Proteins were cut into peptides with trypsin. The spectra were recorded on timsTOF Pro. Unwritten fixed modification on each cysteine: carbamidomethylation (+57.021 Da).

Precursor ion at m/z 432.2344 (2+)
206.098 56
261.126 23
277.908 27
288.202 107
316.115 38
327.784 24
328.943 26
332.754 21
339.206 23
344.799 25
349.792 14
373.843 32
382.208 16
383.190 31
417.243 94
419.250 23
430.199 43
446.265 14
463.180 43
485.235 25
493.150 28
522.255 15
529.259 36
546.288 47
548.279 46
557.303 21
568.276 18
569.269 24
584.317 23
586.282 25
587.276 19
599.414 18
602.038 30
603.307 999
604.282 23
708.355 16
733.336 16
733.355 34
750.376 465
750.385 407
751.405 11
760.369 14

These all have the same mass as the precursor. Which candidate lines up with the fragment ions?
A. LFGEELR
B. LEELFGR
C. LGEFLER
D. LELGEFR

Choice A, LFGEELR. How many b and y ions match? 5 for A, 1 for B, 2 for C and 1 for D.

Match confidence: near certain, 99%
Fragment annotation:
* 288.20 = y(2)
* 417.24 = y(3)
* 546.29 = y(4)
* 603.31 = y(5)
* 750.38 = y(6)
* 529.26 = y(4)-NH3
* 586.28 = y(5)-NH3
* 733.36 = y(6)-NH3
* 316.12 = int(GEE)
* 463.18 = int(FGEE)